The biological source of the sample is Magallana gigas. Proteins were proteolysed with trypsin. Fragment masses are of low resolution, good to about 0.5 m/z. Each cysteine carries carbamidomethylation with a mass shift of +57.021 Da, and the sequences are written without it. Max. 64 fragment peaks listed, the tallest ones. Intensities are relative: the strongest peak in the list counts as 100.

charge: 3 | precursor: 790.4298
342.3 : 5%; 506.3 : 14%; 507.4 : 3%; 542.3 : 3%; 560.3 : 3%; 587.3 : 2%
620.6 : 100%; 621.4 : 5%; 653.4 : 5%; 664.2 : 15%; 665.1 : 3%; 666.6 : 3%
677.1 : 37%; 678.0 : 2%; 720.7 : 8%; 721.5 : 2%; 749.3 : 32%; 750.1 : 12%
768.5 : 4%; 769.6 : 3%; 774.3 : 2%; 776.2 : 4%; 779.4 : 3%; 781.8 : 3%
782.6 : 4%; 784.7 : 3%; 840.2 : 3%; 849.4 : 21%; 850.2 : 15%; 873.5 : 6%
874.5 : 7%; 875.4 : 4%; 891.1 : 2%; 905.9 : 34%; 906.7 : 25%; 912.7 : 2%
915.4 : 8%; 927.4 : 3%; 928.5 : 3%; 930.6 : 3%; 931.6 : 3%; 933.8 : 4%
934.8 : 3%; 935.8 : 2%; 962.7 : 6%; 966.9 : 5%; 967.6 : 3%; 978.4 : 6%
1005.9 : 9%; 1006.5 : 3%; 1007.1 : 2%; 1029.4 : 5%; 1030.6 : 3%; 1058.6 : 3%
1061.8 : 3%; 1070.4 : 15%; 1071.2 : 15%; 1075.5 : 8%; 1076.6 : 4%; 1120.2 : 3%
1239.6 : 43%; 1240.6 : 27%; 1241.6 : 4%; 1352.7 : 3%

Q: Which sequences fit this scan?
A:
1. MVESLLEAGLPEIIKENLSQR, near certain

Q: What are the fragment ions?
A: b5-H2O = 542.3, b5 = 560.3, y11 2+ = 664.2, y12 2+ = 720.7, y13 2+ = 749.3, y15 2+ = 849.4, b8 = 873.5, y7 = 874.5, y7 M+1 = 875.4, y16 2+ = 905.9, b9 = 930.6, y18 2+ = 1005.9, y19 2+ = 1070.4

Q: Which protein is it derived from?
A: 28S ribosomal protein S22, mitochondrial (A0A8W8MUT8), residues 336 to 356 (other genes whose proteins hold it: 2).